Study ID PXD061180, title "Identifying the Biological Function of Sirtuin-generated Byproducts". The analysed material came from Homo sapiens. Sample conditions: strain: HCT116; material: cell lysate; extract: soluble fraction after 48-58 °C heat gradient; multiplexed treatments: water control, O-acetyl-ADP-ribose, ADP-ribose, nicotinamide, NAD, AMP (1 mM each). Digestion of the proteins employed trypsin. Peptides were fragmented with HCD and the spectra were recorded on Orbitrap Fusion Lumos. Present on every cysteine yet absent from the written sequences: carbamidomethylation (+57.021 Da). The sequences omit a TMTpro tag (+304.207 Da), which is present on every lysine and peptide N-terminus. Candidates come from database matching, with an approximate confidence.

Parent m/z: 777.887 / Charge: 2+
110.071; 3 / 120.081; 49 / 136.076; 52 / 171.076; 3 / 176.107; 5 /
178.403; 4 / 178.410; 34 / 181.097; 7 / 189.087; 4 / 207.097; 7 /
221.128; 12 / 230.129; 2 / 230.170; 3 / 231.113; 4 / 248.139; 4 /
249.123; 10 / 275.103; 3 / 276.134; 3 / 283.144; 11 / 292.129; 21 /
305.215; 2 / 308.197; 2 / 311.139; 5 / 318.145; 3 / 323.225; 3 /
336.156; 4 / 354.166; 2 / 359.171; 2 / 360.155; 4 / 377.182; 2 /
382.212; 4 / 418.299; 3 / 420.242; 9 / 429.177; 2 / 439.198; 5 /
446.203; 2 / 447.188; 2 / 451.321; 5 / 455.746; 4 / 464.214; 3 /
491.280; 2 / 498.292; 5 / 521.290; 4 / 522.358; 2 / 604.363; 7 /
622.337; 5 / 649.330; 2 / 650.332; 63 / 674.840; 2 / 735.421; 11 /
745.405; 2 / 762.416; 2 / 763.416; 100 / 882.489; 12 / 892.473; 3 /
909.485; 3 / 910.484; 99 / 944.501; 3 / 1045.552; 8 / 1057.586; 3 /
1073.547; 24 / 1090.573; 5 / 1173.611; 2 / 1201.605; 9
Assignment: DTEIFYQFTS
Probability: 99%
Chemical formula: C66[13C]7H104N12[15N]2O23; Matched intensity: 81%; Bonds covered: 8 of 9; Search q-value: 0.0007; From protein: Prolyl endopeptidase (PREP, P48147); Position in protein: 391-400; Measured neutral mass: 1553.759 Da; Peptide ends: one end was not made by the enzyme; Order not shown by the fragments: T9-S10
Annotation: 120.081 (F immonium), 136.076 (Y immonium), 189.087 (y2-H2O), 207.097 (y2), 221.128 (FT-CO internal), 231.113 (FT-H2O internal), 248.139 (QF-CO internal), 249.123 (FT internal), 276.134 (QF internal), 283.144 (FY-CO internal), 292.129 (YQ internal), 305.215 (cleaved tag), 311.139 (FY internal), 336.156 (y3-H2O), 354.166 (y3), 359.171 (QFT-H2O internal), 377.182 (QFT internal), 420.242 (b1), 439.198 (FYQ internal), 464.214 (y4-H2O), 521.290 (b2), 622.337 (a3), 650.332 (b3), 735.421 (a4), 745.405 (b4-H2O), 763.416 (b4), 882.489 (a5), 892.473 (b5-H2O), 910.484 (b5), 1045.552 (a6), 1073.547 (b6), 1173.611 (a7), 1201.605 (b7)